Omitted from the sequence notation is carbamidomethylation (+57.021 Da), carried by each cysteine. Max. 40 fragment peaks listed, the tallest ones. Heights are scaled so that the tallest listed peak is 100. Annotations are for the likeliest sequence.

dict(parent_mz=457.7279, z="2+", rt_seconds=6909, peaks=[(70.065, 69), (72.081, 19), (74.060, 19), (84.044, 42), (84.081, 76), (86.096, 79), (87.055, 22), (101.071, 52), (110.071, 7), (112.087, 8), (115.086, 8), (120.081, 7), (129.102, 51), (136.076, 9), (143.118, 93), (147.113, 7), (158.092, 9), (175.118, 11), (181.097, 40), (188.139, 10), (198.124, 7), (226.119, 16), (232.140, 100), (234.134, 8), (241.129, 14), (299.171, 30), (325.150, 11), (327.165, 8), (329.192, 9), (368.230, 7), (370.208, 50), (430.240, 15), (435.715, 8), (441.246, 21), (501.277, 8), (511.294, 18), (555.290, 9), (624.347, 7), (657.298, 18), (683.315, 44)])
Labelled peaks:
- 74.060: a1
- 112.087: R-NH3 immonium
- 120.081: F immonium
- 136.076: Y immonium
- 158.092: y1-NH3
- 175.118: y1
- 232.140: y2
- 241.129: b2-NH3
- 657.298: y5
- 683.315: b5
Potential peptides:
1. TRYFDGR	good
Molecular formula: C40H59N13O12; Calculated mass: 913.4406 Da; Precursor mass error: +0.7 ppm; Bonds covered: 3 of 6; Species: Helicobacter pylori; Residues the ladder does not order: T1-R2, Y3-D5

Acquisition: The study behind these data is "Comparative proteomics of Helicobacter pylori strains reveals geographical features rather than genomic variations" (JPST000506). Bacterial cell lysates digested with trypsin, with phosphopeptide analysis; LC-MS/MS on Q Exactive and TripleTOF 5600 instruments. Recorded for this sample: organism: Helicobacter pylori. The proteins had been digested by trypsin.